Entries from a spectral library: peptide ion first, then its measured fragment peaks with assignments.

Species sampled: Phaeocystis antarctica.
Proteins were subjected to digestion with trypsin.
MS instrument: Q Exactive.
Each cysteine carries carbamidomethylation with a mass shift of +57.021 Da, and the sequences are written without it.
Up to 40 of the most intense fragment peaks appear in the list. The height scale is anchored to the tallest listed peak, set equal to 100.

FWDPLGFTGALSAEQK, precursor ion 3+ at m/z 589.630
127.086 : 22
129.102 : 41 "y1-H2O"
130.085 : 21 "y1-NH3"
136.075 : 25
147.112 : 25 "y1"
157.133 : 29 "internal AL-CO"
159.076 : 29 "internal TG"
159.091 : 29 "imm(W)"
175.087 : 62
175.119 : 35
183.149 : 40 "internal PL-CO"
185.128 : 11 "internal AL"
187.086 : 12
201.123 : 23 "internal LS"
211.144 : 21 "internal PL"
213.086 : 11 "internal DP"
235.107 : 22
257.159 : 25 "y2-H2O"
258.144 : 44 "y2-NH3"
263.102 : 29
268.165 : 26 "internal PLG"
275.170 : 25 "y2"
288.131 : 24
306.160 : 41 "a2"
334.153 : 26 "b2"
383.190 : 19 "internal DPLG"
386.202 : 20 "y3-H2O"
387.236 : 22
449.181 : 31 "b3"
475.251 : 31 "y4"
562.281 : 100 "y5"
675.368 : 60 "y6"
716.338 : 48 "b6"
747.402 : 12
783.347 : 41
790.838 : 20
803.423 : 55 "y8"
863.403 : 11 "b7"
904.479 : 12 "y9"
905.470 : 12
Estimated confidence: 0.99

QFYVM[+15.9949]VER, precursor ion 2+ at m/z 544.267
84.045 : 26 "imm(E-H2O)"
84.081 : 43
86.097 : 100
87.055 : 14
101.071 : 15 "a1"
102.055 : 16 "imm(E)"
110.071 : 10
120.081 : 48 "imm(F)"
129.102 : 68
130.086 : 11
131.081 : 12
136.075 : 78 "imm(Y)"
143.117 : 9
147.112 : 26
157.133 : 11
159.075 : 8
175.119 : 36 "y1"
200.139 : 7
201.123 : 33
207.112 : 23
215.138 : 8
229.117 : 15
230.129 : 29
231.113 : 14
244.165 : 8
248.139 : 9 "a2"
258.122 : 13 "b2-H2O"
403.227 : 9 "y3"
448.251 : 14
486.267 : 19 "y4-CH4SO"
503.261 : 13
503.760 : 14
535.760 : 8 "prec-NH3++"
550.269 : 13 "y4"
585.333 : 14 "y5-CH4SO"
649.331 : 10 "y5"
657.360 : 8
743.443 : 10
748.397 : 23 "y6-CH4SO"
812.390 : 7 "y6"
Estimated confidence: 0.99